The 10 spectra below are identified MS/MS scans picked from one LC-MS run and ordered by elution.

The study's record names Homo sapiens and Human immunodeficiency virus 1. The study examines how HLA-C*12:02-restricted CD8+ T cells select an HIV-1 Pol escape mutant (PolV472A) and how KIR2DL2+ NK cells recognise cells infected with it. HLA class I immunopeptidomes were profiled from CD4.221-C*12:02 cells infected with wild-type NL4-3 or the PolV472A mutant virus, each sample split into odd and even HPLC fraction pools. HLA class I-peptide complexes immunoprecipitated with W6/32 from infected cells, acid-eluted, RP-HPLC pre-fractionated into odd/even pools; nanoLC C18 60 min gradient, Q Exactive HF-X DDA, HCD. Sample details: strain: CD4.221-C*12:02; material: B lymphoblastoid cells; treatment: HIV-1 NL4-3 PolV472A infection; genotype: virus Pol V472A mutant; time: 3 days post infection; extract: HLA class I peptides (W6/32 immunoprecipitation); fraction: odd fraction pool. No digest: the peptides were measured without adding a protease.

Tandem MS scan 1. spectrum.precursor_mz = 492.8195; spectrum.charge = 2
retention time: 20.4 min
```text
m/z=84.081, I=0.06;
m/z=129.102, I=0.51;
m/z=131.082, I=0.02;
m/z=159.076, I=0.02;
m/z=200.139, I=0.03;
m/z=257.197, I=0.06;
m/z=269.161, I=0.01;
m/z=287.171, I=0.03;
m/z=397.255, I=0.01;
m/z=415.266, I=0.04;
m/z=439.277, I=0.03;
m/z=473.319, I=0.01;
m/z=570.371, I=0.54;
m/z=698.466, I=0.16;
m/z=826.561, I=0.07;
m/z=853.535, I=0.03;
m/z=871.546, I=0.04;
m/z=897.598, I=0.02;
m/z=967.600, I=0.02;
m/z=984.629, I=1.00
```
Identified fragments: 84.08: Imm-K-NH3; 131.08: a2; 159.08: b2; 269.16: b3-H2O; 287.17: b3; 397.26: b4-H2O; 415.27: b4; 439.28: int KPGR; 473.32: y4; 570.37: y5; 698.47: y6; 826.56: y7; 853.54: b8; 897.60: y8; 984.63: parent
What it could be:
#1 SAKKPGRKL (99%)
Formula: C43H81N15O11 | Calculated monoisotopic mass: 983.6240 Da | Error: +0.5 ppm | Bond coverage: 6 of 8 | From protein: Centromere protein U (CENPU, Q71F23) | Residues: 124-132 | Precursor neutral mass: 983.624 Da

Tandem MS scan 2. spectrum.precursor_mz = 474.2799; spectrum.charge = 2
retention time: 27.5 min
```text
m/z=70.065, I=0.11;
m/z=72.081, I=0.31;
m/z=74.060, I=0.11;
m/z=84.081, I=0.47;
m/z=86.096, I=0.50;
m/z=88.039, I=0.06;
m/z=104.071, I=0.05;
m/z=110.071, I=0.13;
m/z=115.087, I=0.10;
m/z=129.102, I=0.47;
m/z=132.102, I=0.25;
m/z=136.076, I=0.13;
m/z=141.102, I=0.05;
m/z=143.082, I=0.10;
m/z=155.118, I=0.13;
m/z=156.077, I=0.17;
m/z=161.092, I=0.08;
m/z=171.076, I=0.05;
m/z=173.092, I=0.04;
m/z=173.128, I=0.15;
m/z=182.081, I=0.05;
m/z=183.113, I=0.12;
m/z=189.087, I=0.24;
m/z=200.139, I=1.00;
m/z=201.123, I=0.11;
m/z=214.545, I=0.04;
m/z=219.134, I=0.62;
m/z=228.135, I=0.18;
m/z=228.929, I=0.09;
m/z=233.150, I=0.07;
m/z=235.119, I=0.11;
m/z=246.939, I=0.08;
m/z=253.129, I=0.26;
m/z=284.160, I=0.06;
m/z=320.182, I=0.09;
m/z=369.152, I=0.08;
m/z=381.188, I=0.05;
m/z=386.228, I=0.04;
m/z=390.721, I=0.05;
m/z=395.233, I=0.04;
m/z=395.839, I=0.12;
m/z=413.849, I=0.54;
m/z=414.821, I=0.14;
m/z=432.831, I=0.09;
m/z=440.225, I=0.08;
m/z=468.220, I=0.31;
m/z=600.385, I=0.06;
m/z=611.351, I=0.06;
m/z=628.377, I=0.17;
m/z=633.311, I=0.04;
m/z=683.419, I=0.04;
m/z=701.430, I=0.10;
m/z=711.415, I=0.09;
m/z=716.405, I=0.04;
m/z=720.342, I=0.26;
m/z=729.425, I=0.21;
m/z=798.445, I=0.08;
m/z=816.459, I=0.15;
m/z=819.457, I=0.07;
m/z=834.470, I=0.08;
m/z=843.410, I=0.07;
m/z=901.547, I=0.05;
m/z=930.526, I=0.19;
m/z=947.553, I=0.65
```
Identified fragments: 72.08: Imm-V; 74.06: Imm-T; 84.08: Imm-K-NH3; 86.10: Imm-L/I; 132.10: y1; 183.11: b2-NH3; 200.14: b2; 201.12: y2-H2O; 219.13: y2; 320.18: y3; 600.39: a6; 611.35: b6-NH3; 628.38: b6; 701.43: a7; 711.42: b7-H2O; 729.43: b7; 798.45: b8-H2O; 816.46: b8; 819.46: y8; 947.55: parent
What it could be:
#1 KAKNSVTSL (99%)
Formula: C40H74N12O14 | Calculated monoisotopic mass: 946.5447 Da | Error: +0.5 ppm | Bond coverage: 5 of 8 | From protein: Laminin subunit gamma-1 (LAMC1, P11047) | Residues: 1505-1513 | Precursor neutral mass: 946.545 Da

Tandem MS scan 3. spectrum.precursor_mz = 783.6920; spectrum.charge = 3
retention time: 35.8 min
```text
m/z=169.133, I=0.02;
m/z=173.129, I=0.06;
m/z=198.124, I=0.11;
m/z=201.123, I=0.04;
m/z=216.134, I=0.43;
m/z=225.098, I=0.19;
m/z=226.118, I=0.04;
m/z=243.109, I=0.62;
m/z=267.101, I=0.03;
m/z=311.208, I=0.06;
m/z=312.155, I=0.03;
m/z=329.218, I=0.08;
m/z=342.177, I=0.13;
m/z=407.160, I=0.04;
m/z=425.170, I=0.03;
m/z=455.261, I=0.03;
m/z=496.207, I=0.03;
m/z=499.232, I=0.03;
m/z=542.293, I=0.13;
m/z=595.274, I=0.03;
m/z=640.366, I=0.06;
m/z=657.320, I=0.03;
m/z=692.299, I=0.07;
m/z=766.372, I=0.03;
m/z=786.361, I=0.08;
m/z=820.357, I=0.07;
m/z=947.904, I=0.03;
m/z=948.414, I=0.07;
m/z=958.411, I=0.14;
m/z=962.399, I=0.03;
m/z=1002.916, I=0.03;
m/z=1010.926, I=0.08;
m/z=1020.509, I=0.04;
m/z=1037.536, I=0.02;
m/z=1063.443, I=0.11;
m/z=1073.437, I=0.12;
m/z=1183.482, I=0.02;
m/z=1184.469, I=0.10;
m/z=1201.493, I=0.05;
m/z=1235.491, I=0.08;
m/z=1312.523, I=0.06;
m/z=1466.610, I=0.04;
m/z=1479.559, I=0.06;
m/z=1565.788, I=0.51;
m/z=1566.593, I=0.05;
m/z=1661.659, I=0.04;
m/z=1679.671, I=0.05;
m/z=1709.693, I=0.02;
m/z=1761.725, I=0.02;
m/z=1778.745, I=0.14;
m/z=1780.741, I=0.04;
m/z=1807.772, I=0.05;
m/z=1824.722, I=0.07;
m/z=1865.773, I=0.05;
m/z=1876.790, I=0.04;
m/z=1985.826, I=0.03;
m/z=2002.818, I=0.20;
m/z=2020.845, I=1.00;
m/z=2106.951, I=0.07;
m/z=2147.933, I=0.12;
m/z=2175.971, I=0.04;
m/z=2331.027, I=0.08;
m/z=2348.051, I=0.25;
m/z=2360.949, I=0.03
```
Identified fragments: 173.13: a2; 198.12: int SK-H2O; 201.12: b2; 216.13: int SK; 225.10: y2-H2O; 243.11: y2; 311.21: b3-H2O; 312.16: int PVD; 329.22: b3; 342.18: y3; 455.26: y4; 542.29: y5; 640.37: b6; 657.32: y6; 692.30: int PVDENH; 786.36: y7; 947.90: b17^2+; 958.41: y9; 962.40: y17^2+; 1010.93: y18^2+; 1020.51: b9; 1073.44: y10; 1183.48: y11-H2O; 1184.47: y11-NH3; 1201.49: y11; 1312.52: y12-NH3; 1466.61: y13; 1709.69: y15; 1807.77: b16; 1824.72: y16; 1876.79: b17-H2O; 2002.82: y18-H2O; 2020.85: y18; 2106.95: b19; 2175.97: b20-H2O
What it could be:
#1 LSKPVDENHQQDGDEDSLVSH (99%)
Formula: C96H149N29O40 | Calculated monoisotopic mass: 2348.0517 Da | Error: +1.1 ppm | Bond coverage: 16 of 20 | From protein: Nuclear pore complex protein Nup98-Nup96 (NUP98, P52948) | Residues: 637-657 | Precursor neutral mass: 2348.054 Da

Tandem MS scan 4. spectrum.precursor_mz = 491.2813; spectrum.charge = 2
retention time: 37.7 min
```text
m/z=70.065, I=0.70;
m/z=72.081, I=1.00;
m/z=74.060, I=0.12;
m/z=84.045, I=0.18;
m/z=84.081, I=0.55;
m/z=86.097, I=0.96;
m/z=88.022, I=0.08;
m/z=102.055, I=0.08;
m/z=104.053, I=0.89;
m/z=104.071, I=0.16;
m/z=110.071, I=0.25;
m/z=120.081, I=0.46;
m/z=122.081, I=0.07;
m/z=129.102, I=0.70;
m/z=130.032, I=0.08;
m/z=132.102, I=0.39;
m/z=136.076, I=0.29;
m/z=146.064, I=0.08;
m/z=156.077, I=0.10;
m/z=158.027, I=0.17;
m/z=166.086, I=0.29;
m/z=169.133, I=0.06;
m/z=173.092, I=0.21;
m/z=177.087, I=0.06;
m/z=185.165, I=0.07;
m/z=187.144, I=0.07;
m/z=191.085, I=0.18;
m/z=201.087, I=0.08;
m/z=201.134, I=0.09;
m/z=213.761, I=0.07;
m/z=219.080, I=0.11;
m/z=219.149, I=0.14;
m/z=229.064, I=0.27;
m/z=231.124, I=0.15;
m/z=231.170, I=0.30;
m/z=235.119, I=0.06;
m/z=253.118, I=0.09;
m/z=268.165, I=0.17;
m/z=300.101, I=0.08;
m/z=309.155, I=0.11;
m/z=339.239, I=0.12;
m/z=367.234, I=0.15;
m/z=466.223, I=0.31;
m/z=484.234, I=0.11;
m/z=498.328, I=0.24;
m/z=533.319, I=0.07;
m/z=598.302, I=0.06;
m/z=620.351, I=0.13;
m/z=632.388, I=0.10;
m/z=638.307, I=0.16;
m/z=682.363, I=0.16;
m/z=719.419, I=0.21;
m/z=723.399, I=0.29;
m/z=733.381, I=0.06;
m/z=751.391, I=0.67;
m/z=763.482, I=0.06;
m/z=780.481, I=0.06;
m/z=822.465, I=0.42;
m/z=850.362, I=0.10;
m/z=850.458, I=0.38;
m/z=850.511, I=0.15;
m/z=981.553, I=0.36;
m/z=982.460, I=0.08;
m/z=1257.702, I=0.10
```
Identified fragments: 70.07: Imm-P; 72.08: Imm-V; 84.08: Imm-K-NH3; 86.10: Imm-L/I; 104.05: Imm-M; 110.07: Imm-H; 132.10: y1; 191.09: a2; 219.08: b2; 231.17: y2; 235.12: int HP; 268.17: int PGL; 367.23: int PGLV; 466.22: b4-H2O; 484.23: b4; 498.33: y5; 638.31: b6; 723.40: a7; 733.38: b7-H2O; 751.39: b7; 763.48: y7; 822.47: a8; 850.46: b8; 850.51: y8; 981.55: parent
What it could be:
#1 MSKHPGLVL (99%)
Formula: C44H76N12O11S | Calculated monoisotopic mass: 980.5477 Da | Error: +0.3 ppm | Bond coverage: 6 of 8 | From protein: AT-rich interactive domain-containing protein 1B (ARID1B, Q8NFD5) | Residues: 2035-2043 | Precursor neutral mass: 980.548 Da

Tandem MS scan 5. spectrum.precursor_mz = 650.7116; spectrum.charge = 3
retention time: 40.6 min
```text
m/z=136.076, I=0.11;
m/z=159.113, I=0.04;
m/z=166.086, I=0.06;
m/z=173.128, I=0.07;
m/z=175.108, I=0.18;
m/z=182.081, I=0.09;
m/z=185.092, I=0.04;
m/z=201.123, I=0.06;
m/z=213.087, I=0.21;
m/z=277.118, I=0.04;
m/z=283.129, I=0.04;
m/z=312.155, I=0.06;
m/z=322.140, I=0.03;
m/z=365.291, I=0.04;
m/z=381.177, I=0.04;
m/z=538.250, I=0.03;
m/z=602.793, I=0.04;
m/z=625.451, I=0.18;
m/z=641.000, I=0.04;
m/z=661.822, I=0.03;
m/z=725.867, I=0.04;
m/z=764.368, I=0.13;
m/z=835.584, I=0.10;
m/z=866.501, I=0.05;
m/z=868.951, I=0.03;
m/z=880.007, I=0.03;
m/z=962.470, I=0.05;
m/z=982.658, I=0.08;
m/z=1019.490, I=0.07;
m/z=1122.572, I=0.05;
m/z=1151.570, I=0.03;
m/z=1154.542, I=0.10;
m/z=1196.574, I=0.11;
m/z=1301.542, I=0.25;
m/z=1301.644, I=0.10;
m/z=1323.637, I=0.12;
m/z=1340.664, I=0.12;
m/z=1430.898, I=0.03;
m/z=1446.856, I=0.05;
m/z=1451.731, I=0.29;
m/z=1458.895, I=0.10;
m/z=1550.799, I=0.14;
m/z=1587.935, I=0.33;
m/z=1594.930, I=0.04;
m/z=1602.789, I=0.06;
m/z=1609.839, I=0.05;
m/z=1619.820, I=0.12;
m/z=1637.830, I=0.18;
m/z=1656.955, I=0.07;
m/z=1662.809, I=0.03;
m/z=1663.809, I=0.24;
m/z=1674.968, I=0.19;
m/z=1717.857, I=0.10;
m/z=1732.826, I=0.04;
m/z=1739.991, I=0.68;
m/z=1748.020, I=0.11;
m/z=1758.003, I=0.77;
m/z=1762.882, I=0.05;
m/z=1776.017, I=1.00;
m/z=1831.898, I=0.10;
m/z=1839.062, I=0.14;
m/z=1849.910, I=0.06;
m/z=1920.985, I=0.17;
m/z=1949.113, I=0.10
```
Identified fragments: 175.11: y2; 625.45: b5; 835.58: b7; 880.01: b15-NH3^2+; 982.66: b8; 1430.90: a12; 1458.90: b12; 1587.94: b13; 1656.96: b14-H2O; 1674.97: b14; 1748.02: a15; 1758.00: b15-H2O; 1776.02: b15
What it could be:
#1 VKRLKPLFNKSFESTVG (90%)
Formula: C90H148N24O24 | Calculated monoisotopic mass: 1949.1098 Da | Error: +1.6 ppm | Bond coverage: 7 of 16 | From protein: Cation-dependent mannose-6-phosphate receptor (M6PR, P20645) | Residues: 49-65 | Precursor neutral mass: 1949.113 Da
Further peaks fit a co-eluting peptide: TSFRTGNPTGTY [z=2] - 182.08: y1; 283.13: y2; 538.25: y5; 764.37: b7; 962.47: b9; 1019.49: b10

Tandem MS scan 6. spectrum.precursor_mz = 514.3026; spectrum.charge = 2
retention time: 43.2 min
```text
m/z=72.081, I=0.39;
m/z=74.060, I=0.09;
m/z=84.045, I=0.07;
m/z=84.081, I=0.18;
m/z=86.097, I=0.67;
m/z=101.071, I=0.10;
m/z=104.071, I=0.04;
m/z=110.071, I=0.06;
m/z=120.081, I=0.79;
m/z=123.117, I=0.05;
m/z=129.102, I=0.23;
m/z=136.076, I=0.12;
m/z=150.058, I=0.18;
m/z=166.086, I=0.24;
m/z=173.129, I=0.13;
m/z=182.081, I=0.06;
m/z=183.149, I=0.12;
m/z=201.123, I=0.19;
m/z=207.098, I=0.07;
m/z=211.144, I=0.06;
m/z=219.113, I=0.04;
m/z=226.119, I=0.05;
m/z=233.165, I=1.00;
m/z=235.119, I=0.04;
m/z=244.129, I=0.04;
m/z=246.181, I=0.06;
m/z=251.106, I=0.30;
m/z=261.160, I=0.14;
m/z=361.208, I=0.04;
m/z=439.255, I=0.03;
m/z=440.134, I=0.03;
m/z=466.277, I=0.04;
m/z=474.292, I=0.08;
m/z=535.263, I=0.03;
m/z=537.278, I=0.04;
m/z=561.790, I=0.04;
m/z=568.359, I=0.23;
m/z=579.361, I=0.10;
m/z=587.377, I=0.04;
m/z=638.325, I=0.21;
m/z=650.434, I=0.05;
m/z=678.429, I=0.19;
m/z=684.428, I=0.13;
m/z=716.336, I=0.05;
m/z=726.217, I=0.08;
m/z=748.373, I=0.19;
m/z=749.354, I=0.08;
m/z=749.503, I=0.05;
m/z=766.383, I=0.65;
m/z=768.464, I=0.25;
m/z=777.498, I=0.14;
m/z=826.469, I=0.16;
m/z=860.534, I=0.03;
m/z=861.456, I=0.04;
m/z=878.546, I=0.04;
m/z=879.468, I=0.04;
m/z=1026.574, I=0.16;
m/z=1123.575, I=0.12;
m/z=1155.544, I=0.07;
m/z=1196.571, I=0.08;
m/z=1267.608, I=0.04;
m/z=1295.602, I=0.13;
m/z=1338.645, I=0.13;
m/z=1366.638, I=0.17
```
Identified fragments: 72.08: Imm-V; 74.06: Imm-T; 84.08: Imm-K-NH3; 86.10: Imm-L/I; 110.07: Imm-H; 150.06: y1; 251.11: y2; 466.28: b4; 579.36: b5; 650.43: a6; 678.43: b6; 749.50: a7; 777.50: b7; 860.53: b8-H2O; 878.55: b8
What it could be:
#1 KSIHIVVTM (99%)
Formula: C46H82N12O12S | Calculated monoisotopic mass: 1026.5896 Da | Error: +1.0 ppm | Bond coverage: 5 of 8 | From protein: Signaling lymphocytic activation molecule (SLAMF1, Q13291) | Residues: 58-66 | Precursor neutral mass: 1026.591 Da
Further peaks fit a co-eluting peptide: FIQTRGGTF [z=2] - 166.09: y1; 261.16: b2; 537.28: y5; 638.33: y6; 766.38: y7; 861.46: b8; 879.47: y8

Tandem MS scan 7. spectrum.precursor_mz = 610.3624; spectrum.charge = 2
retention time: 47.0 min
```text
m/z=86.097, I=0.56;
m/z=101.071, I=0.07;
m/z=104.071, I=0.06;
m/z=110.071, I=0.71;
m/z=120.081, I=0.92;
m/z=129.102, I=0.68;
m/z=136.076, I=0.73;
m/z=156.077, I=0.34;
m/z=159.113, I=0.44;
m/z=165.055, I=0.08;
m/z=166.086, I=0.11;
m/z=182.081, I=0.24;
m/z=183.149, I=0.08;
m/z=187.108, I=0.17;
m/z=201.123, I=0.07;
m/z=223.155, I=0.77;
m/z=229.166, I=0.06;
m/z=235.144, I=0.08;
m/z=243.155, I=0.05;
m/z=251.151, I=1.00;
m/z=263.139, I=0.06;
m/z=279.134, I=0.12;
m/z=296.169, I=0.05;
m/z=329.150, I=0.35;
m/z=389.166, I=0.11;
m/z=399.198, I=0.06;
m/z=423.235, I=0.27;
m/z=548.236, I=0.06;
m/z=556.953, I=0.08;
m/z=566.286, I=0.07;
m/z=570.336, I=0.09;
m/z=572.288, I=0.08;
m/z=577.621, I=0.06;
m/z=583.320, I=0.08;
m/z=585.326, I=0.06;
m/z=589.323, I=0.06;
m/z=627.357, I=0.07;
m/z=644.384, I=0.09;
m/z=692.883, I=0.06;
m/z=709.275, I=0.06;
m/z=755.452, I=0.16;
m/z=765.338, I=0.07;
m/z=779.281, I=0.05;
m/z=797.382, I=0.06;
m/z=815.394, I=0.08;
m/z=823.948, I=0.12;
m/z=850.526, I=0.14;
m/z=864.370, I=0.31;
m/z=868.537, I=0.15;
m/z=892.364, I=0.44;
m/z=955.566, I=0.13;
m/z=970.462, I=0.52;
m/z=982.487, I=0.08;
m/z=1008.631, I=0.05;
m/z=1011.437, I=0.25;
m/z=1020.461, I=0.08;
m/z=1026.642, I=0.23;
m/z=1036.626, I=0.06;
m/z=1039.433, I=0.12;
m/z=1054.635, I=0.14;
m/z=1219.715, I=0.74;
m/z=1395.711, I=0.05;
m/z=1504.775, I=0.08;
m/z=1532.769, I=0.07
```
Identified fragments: 86.10: Imm-L/I; 120.08: Imm-F; 129.10: a2; 166.09: y1; 296.17: b3-NH3; 570.34: b6; 627.36: b7; 755.45: b8; 850.53: b9-H2O; 868.54: b9; 955.57: b10; 1026.64: a11; 1036.63: b11-H2O; 1054.64: b11; 1219.72: parent
What it could be:
#1 GVRSVAGKLSVF (99%)
Formula: C55H94N16O15 | Calculated monoisotopic mass: 1218.7085 Da | Error: +1.5 ppm | Bond coverage: 6 of 11 | From protein: ADP-ribosylation factor GTPase-activating protein 3 (ARFGAP3, Q9NP61) | Residues: 491-502 | Precursor neutral mass: 1218.710 Da

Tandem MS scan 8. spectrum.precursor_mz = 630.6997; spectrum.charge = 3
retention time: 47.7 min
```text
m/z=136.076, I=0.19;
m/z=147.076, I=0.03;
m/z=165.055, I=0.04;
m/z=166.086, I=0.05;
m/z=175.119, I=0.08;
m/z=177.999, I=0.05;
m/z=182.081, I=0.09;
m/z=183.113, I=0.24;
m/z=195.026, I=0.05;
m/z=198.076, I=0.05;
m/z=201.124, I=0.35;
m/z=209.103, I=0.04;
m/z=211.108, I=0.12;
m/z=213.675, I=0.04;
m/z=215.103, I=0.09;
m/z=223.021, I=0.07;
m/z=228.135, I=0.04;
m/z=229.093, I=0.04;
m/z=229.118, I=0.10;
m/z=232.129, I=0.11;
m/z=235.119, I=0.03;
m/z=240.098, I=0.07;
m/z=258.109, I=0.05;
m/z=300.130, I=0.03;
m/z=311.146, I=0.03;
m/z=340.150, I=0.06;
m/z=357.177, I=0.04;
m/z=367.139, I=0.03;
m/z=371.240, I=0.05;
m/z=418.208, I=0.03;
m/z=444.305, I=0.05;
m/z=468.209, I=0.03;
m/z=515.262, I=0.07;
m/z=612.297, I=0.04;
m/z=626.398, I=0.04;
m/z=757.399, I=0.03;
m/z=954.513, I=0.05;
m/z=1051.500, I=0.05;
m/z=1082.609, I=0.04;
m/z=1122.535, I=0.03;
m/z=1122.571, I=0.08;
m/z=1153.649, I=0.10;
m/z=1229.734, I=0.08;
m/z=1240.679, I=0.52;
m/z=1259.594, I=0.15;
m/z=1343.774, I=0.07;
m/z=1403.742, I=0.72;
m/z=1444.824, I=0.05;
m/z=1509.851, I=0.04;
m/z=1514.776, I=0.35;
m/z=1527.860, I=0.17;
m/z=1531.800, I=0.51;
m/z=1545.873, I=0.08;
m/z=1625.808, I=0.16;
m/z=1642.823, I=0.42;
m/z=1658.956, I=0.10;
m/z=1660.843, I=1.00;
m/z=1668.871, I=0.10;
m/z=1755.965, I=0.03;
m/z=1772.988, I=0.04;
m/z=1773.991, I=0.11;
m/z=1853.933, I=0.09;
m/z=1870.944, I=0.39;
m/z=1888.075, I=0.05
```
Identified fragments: 215.10: y2-NH3; 232.13: y2; 626.40: b5; 1229.73: b10; 1343.77: b11; 1444.82: b12; 1527.86: b13-H2O; 1545.87: b13; 1658.96: b14; 1755.97: b15-NH3; 1772.99: b15
What it could be:
#1 RKEVIFSKQLNTTINV (90%)
Formula: C84H144N24O25 | Calculated monoisotopic mass: 1889.0734 Da | Error: +2.0 ppm | Bond coverage: 7 of 15 | From protein: Myb/SANT-like DNA-binding domain-containing protein 4 (MSANTD4, Q8NCY6) | Residues: 27-42 | Precursor neutral mass: 1889.077 Da

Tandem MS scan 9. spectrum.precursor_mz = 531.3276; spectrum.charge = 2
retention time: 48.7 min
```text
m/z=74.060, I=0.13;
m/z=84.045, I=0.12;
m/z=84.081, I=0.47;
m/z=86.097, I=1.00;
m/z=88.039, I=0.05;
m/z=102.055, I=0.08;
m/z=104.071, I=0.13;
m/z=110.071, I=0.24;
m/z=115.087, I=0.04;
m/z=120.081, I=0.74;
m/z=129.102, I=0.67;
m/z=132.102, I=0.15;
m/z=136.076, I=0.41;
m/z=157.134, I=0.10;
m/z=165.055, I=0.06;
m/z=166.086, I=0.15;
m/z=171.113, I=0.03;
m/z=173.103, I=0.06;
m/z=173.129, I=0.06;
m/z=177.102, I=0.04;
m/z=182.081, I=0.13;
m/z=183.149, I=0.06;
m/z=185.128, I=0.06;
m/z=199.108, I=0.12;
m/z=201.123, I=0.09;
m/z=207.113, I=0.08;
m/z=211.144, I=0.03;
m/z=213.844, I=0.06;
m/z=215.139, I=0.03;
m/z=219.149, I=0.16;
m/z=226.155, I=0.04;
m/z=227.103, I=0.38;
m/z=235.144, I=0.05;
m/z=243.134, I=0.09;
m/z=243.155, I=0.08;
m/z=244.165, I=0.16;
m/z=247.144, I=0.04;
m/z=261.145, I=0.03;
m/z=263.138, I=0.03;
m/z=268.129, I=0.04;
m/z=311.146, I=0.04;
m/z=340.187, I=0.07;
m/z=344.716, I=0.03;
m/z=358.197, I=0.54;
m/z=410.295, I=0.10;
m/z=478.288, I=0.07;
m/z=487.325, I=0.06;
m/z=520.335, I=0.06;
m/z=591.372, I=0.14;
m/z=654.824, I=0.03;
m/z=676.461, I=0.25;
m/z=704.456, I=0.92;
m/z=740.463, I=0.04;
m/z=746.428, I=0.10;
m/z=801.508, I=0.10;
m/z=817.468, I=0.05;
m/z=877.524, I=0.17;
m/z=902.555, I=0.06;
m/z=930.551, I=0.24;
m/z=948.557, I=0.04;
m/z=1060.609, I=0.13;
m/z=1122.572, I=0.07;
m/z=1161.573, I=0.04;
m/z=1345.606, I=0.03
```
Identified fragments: 84.05: Imm-E-H2O; 86.10: Imm-L/I; 102.06: Imm-E; 110.07: Imm-H; 132.10: y1; 157.13: a2; 183.15: int LP-CO; 185.13: b2; 199.11: int PE-CO; 211.14: int LP; 227.10: int PE; 243.13: y2-H2O; 261.15: y2; 340.19: y3-H2O; 358.20: y3; 478.29: b4; 520.34: int HRLL; 591.37: b5; 676.46: a6; 704.46: b6; 740.46: y6; 801.51: b7; 877.52: y7; 902.56: a8; 930.55: b8; 948.56: y8
What it could be:
#1 LAHRLLPEL (99%)
Formula: C49H84N14O12 | Calculated monoisotopic mass: 1060.6393 Da | Error: +1.3 ppm | Bond coverage: 8 of 8 | From protein: tRNA-dihydrouridine(47) synthase [NAD(P)(+)]-like (DUS3L, Q96G46) | Residues: 446-454 | Precursor neutral mass: 1060.641 Da

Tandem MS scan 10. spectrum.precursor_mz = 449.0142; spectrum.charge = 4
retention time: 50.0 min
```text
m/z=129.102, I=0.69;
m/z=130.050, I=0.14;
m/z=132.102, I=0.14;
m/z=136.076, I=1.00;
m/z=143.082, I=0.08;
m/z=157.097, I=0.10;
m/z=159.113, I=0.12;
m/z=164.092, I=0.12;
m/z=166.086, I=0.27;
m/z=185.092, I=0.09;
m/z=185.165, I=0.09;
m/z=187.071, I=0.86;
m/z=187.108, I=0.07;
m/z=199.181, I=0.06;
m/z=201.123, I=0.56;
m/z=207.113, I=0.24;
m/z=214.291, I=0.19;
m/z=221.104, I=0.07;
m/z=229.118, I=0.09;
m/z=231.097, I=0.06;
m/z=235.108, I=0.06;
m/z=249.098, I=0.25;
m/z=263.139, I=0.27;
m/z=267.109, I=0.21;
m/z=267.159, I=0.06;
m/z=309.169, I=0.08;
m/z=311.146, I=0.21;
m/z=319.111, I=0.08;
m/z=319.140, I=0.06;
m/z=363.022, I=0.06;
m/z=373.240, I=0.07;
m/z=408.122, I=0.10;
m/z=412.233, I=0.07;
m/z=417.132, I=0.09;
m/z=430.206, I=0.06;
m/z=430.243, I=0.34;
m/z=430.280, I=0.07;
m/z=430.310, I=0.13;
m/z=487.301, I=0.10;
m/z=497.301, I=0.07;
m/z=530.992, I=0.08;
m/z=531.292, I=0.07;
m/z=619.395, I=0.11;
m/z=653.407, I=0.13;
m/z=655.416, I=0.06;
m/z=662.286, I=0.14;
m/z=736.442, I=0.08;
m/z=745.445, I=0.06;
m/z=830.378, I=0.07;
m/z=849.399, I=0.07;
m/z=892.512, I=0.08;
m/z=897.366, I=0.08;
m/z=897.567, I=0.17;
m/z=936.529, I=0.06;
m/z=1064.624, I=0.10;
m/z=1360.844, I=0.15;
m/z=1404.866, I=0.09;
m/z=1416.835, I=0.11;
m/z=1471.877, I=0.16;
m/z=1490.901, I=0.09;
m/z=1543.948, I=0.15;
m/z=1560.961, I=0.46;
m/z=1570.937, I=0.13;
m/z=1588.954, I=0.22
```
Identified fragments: 136.08: Imm-Y; 187.07: y2-H2O; 201.12: a2; 229.12: b2; 497.30: b12^3+; 653.41: b10^2+; 736.44: b12-H2O^2+; 745.45: b12^2+; 936.53: b7; 1064.62: b8; 1471.88: b12-H2O; 1560.96: a13; 1570.94: b13-H2O; 1588.95: b13
What it could be:
#1 DLKRFLYKKLPSVEG (90%)
Formula: C84H137N21O22 | Calculated monoisotopic mass: 1792.0247 Da | Error: +1.7 ppm | Bond coverage: 6 of 14 | From protein: Ragulator complex protein LAMTOR3 (LAMTOR3, Q9UHA4) | Residues: 4-18 | Precursor neutral mass: 1792.028 Da